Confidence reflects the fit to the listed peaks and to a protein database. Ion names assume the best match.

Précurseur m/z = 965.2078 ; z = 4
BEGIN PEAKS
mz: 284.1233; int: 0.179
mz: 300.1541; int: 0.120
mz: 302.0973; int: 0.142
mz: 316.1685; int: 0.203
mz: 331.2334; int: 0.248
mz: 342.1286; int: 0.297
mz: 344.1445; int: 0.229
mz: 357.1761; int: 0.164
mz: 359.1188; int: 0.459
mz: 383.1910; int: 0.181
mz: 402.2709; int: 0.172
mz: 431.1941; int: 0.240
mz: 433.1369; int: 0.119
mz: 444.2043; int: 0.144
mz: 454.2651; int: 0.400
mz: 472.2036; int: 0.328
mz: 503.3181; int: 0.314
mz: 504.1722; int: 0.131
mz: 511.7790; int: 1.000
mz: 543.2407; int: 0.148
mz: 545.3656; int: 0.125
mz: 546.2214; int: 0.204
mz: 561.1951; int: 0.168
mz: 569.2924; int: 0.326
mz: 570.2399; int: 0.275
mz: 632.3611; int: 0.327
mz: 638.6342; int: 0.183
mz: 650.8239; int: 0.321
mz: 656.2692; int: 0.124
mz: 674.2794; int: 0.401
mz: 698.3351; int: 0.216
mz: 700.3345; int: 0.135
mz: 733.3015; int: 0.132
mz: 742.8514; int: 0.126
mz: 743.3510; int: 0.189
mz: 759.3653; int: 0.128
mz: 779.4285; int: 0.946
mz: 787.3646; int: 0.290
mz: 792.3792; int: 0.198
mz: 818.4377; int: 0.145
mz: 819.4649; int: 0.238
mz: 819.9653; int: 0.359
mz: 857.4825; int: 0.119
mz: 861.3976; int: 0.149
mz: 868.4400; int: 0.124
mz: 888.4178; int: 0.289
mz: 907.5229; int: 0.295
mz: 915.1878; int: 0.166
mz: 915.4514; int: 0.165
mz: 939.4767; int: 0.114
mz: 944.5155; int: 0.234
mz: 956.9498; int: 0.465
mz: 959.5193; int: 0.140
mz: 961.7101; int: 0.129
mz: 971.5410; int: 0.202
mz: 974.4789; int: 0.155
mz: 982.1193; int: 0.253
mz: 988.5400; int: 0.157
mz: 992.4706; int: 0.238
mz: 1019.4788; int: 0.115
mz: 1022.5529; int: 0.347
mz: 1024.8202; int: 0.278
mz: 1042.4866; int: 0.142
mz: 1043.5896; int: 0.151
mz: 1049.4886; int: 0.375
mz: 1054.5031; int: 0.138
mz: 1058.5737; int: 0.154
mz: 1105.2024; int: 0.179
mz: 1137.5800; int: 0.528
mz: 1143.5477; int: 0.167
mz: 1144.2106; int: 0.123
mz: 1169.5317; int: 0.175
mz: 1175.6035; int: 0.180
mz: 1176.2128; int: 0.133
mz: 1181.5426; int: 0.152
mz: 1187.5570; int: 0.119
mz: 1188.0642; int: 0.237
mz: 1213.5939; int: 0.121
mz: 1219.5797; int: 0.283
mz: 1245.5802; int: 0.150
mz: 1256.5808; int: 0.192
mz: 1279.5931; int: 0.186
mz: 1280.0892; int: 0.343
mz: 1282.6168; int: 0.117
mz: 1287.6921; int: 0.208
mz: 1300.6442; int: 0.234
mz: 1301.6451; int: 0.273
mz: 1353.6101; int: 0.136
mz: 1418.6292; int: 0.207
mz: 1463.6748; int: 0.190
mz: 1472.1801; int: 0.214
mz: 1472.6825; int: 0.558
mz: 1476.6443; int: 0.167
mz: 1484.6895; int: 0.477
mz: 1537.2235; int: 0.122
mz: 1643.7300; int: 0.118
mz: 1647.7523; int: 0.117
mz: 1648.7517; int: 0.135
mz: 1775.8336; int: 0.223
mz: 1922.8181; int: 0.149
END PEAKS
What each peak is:
y(3) +AIK 331.2334
y(4) +A 402.2709
y(5) +T 503.3181
y(6) +E 632.3611
y(7) +F 779.4285
y(8) +K 907.5229
y(8)++ 454.2651
y(9) +D 1022.5529
y(9)++ 511.7790
y(10) +N(deam) 1137.5800
y(10)++ 569.2924
y(11) +Y 1300.6442
y(11)++ 650.8239
y(16) 1775.8336
y(16)++ 888.4178
y(17)++ +H 956.9498
y(18)++ +A 992.4706
y(19)++ +N 1049.4886
y(21)++ +YI 1187.5570
y(26)++ 1472.1801
y(32)+++ 1181.5426
b(3) +MAI 316.1685
b(4) +D 431.1941
b(5) +D 546.2214
b(7) +AG 674.2794
b(8) +I 787.3646
b(9) +K 915.4514
b(12) +PED 1256.5808
b(14) +ID 1484.6895
b(14)++ 742.8514
b(15) +Y 1647.7523
b(24)++ 1279.5931
b(26)++ +YN(deam) 1418.6292
y(26)-NH3++ 1463.6748
b(7)-H2O 656.2692
a(8) 759.3653
int AID 300.1541
int DDA 302.0973
int PED 342.1286
int IDD 344.1445
int DAGI 357.1761
int DDAG 359.1188
int PEDID 570.2399
int PEDIDY 733.3015
b(14)++ iso1 743.3510
y(21)++ iso1 1188.0642
b(24)++ iso1 1280.0892
y(11) iso1 1301.6451
y(26)++ iso1 1472.6825
b(15) iso1 1648.7517
Putative peptide: MAIDDAGIKPEDIDYINAHGTSTEYN(deam)DKFETAAIK - 99%
Formula: C168H257N41O61S
Calculated mass: 3856.7989 Da
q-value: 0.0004
Species: Acetivibrio thermocellus
Observed mass: 3856.802 Da

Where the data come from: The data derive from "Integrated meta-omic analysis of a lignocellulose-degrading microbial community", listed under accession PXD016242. Sample conditions: organism: SEM1b microbial consortium (Ruminiclostridium thermocellum, Coprothermobacter proteolyticus, Methanothermobacter thermautotrophicus and others); material: cells from culture; medium: spruce cellulose medium; time: 13 h. Proteolysis was carried out with trypsin. The fragmentation method was HCD, and the measurements were made on Q Exactive.